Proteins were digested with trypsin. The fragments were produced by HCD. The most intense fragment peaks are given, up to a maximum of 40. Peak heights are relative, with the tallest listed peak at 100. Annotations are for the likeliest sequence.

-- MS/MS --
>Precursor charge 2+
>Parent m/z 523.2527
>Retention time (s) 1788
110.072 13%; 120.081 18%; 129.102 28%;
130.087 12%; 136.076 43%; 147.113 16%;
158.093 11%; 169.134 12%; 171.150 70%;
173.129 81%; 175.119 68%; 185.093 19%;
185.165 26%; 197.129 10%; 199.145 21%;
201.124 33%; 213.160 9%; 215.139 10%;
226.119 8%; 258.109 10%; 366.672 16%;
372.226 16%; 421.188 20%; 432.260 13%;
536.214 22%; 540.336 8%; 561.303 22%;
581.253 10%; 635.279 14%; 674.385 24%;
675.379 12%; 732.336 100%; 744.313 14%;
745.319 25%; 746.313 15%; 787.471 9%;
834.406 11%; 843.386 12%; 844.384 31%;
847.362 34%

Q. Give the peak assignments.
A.
175.119 → y1
421.188 → y3
536.214 → y4
635.279 → y5
732.336 → y6
366.672 → y6^2
847.362 → y7
199.145 → b2
158.093 → y1-NH3
171.150 → a2

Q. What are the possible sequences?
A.
1. VVDPVDMDR (0.99)
Likely interfering peptide: EGALLEGTVR (2+), giving b3 258.109, y4 432.260, y5 561.303, y6 674.385, y7 787.471